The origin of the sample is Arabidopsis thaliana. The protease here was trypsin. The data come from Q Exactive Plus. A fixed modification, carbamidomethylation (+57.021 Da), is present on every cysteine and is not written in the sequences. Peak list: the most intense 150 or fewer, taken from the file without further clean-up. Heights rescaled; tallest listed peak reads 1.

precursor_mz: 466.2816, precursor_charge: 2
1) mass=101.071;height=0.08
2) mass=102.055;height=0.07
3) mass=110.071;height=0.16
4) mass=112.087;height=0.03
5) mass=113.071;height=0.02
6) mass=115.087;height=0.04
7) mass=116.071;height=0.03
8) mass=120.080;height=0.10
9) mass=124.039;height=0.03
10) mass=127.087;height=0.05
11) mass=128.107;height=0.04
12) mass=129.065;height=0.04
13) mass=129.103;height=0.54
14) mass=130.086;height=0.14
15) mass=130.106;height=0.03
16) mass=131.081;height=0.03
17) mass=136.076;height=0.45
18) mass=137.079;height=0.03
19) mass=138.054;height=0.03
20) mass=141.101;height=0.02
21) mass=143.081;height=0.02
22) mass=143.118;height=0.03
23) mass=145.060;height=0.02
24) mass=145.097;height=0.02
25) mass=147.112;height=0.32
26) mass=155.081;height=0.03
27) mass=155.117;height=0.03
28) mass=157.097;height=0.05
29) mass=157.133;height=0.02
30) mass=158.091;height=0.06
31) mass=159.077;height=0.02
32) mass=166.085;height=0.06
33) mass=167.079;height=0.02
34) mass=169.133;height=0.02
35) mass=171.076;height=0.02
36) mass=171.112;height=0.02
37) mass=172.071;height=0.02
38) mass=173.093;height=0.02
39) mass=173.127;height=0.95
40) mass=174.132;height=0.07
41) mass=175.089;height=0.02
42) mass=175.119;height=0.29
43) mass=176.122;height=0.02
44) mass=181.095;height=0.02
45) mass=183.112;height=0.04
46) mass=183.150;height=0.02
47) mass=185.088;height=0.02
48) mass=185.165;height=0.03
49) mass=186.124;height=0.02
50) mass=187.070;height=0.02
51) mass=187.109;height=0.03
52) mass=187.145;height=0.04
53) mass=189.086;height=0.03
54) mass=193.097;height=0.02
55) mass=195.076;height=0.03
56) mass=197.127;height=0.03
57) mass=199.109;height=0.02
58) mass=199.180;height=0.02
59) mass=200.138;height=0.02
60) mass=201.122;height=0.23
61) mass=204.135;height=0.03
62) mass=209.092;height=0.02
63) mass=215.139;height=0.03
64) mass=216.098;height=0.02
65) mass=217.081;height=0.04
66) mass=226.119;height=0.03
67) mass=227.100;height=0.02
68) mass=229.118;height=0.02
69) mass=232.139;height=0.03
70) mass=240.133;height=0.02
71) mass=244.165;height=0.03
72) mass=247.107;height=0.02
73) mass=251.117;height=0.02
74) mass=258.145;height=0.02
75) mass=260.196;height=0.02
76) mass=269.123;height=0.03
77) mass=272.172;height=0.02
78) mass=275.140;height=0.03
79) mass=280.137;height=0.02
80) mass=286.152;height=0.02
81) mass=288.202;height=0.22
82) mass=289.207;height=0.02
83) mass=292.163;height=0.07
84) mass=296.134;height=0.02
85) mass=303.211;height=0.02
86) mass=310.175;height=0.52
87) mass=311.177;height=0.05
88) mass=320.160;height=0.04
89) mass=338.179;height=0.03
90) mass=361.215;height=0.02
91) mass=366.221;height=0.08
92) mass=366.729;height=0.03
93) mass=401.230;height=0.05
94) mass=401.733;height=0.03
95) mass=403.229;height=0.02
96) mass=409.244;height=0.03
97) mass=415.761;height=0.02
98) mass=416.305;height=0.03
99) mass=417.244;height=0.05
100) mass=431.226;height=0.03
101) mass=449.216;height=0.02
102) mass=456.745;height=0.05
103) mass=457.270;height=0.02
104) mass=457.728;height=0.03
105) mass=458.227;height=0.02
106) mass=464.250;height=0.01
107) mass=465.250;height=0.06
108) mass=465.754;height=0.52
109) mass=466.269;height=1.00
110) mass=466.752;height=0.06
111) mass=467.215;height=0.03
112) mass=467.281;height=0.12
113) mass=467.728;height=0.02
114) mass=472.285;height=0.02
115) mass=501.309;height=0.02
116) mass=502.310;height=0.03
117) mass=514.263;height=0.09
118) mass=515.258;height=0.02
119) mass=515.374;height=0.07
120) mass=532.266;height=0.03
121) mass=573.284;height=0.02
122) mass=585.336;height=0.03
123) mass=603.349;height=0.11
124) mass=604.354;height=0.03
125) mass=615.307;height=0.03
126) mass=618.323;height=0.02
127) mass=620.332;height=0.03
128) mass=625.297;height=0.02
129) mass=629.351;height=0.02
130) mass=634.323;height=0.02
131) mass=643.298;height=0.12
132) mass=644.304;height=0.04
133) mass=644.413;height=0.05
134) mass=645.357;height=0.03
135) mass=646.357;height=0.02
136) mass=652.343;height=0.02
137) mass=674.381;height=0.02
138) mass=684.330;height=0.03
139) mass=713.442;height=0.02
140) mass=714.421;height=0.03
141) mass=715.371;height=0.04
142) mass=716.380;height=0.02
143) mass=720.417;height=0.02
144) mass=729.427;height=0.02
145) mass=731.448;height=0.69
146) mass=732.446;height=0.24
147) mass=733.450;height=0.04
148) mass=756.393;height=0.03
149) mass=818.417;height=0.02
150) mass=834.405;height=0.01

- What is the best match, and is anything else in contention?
  TVSEVLRK (confidence 99%)

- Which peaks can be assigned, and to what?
  173.127 a_2, 731.448 y_6, 129.103 y_1-H2O, 147.112 y_1, 732.446 y_6 iso1, 201.122 b_2, 130.086 y_1-NH3, 366.221 y_6^2, 174.132 a_2 iso1, 515.374 y_4, 102.055 E immonium, 644.413 y_5, 733.450 y_6 iso2, 183.112 b_2-H2O, 416.305 y_3, 112.087 R-NH3 immonium, 714.421 y_6-NH3, 130.106 y_1-H2O iso1, 457.270 precursor-H2O^2, 415.761 y_7^2, 303.211 y_2, 713.442 y_6-H2O, 629.351 b_6

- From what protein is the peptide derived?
  Ribonuclease J (RNJ, Q84W56), residues 639 to 646; the same sequence is also encoded elsewhere (other genes: 1).

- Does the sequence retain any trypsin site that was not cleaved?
  The peptide has 1, after R7.